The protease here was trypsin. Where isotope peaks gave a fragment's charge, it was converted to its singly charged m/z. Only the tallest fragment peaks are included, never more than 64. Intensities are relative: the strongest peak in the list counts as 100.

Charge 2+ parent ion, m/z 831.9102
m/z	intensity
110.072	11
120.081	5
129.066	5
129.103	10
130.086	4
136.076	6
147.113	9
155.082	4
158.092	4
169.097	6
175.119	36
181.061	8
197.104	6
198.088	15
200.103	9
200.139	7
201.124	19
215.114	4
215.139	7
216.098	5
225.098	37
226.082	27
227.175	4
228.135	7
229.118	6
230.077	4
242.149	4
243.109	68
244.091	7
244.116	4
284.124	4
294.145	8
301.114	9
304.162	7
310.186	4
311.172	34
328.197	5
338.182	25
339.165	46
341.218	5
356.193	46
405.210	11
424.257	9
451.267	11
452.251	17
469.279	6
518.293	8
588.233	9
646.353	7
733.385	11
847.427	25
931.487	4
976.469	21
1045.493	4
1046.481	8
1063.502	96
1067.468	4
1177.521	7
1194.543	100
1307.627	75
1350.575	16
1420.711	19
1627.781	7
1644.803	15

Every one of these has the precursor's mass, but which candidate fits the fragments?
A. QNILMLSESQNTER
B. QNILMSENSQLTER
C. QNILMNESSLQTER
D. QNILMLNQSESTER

Chosen: B (QNILMSENSQLTER).

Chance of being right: 99%
Fragment matches: {"y1": 175.119, "y2": 304.162, "y3": 405.210, "y4": 518.293, "y5": 646.353, "y6": 733.385, "y7": 847.427, "y8": 976.469, "y9": 1063.502, "y10": 1194.543, "y11": 1307.627, "y12": 1420.711, "b2": 243.109, "b3": 356.193, "b4": 469.279, "y1-NH3": 158.092, "y9-H2O": 1045.493, "y9-NH3": 1046.481, "y10-NH3": 1177.521, "b2-H2O": 225.098, "b2-NH3": 226.082, "b3-H2O": 338.182, "b3-NH3": 339.165, "b4-H2O": 451.267, "b4-NH3": 452.251, "a2": 215.114, "a3": 328.197, "int SQ-H2O": 198.088, "int NI-CO": 200.139, "int LT": 215.139, "int SQ": 216.098, "int IL": 227.175, "int NI": 228.135, "int QL": 242.149, "int EN": 244.091, "int NIL": 341.218}